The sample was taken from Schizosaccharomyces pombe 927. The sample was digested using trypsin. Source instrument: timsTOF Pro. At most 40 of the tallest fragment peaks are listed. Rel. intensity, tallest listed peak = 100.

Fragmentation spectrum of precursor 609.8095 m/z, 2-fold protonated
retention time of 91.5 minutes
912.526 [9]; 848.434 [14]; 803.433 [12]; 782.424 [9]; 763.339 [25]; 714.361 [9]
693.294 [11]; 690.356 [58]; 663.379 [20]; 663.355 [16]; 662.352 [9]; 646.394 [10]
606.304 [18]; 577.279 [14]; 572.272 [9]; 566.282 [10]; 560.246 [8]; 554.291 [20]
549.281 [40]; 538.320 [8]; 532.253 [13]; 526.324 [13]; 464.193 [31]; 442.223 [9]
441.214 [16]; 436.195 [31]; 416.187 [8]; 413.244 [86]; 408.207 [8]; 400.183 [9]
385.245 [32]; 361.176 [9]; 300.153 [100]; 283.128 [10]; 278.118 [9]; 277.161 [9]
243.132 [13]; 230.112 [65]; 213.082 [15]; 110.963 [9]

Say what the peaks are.
230.112  y2
416.187  y3
693.294  y6
300.153  b3
413.244  b4
526.324  b5
803.433  b8
213.082  y2-NH3
464.193  internal YGGW

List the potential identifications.
1. LGEIIYGGWPN (very high)